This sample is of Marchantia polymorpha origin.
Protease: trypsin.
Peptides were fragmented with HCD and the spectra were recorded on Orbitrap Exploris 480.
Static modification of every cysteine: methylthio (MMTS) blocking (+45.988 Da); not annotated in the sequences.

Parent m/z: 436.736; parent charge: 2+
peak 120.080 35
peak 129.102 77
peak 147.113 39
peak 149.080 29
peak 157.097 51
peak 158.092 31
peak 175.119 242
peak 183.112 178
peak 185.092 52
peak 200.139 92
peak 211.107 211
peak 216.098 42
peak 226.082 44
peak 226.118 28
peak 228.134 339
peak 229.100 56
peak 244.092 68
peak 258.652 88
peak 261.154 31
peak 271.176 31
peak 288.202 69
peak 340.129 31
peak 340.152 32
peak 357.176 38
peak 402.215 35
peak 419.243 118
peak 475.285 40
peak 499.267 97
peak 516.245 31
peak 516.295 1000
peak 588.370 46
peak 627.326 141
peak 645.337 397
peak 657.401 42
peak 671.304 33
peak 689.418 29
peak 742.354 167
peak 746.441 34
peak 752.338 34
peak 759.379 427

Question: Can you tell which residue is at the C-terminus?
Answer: The residue is arginine (R).

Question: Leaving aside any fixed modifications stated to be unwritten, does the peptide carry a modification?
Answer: No, there is none to report.

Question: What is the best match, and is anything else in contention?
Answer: {"LNEPMIR": 0.99}

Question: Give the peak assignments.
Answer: y1-NH3 at 158.09, y1 at 175.12, a2 at 200.14, b2-NH3 at 211.11, internal NE-CO at 216.10, internal NE-H2O at 226.08, b2 at 228.13, internal PM at 229.10, internal NE at 244.09, y4²⁺ at 258.65, y2-NH3 at 271.18, y2 at 288.20, b3-NH3 at 340.15, b3 at 357.18, y3-NH3 at 402.22, y3 at 419.24, y4-NH3 at 499.27, y4 at 516.30, y5-H2O at 627.33, y5 at 645.34, y6-NH3 at 742.35, y6 at 759.38

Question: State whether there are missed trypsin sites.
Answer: No site was missed.

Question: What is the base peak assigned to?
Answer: The annotation at m/z 516.295 is y4, which stands for the last 4 residues (PMIR), charge 1+.

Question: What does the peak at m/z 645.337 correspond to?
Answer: m/z 645.337 is assigned as y5, that is, the last 5 residues (EPMIR), charge 1+.

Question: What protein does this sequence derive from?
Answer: NADH dehydrogenase [ubiquinone] iron-sulfur protein 1, mitochondrial (AXG93_2423s1290, A0A176VNQ2), residues 388 to 394.